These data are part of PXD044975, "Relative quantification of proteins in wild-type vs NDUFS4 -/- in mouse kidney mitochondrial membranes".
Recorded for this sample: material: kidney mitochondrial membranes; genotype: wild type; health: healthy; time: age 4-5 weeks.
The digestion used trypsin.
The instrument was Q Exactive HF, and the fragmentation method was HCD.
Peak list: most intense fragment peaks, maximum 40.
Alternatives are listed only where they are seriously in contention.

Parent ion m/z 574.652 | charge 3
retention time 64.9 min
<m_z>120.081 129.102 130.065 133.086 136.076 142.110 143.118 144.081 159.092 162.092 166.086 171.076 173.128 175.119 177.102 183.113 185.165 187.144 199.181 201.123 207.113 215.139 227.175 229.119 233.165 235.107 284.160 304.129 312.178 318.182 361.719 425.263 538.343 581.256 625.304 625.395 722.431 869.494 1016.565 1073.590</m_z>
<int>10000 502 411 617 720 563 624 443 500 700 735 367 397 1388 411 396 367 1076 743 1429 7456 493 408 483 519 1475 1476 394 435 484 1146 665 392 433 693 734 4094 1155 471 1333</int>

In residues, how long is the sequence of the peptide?
It has 15 residues.

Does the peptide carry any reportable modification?
No modification to report.

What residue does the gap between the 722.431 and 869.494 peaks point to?
The distance between the peaks is 147.063, which fits the residue mass of phenylalanine (F), 147.068.

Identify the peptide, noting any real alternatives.
SFSTLLGFFPSIIHR
ID confidence: 99%

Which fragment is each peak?
120.081	imm F
173.128	internal SI-CO
175.119	y1
183.113	internal SI-H2O
187.144	internal TL-CO
199.181	internal LL-CO
201.123	internal SI
207.113	a2
215.139	internal TL
227.175	internal LL
235.107	b2
304.129	b3-H2O
312.178	y2
318.182	internal LGF
361.719	y6++
425.263	y3
538.343	y4
722.431	y6
869.494	y7
1016.565	y8
1073.590	y9

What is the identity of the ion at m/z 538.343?
m/z 538.343 is identified as y4, representing the last 4 residues (IIHR), charge 1+.

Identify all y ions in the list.
y1, y2, y3, y4, y6, y7, y8 and y9.

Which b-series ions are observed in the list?
b2.

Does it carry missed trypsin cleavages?
The peptide contains none.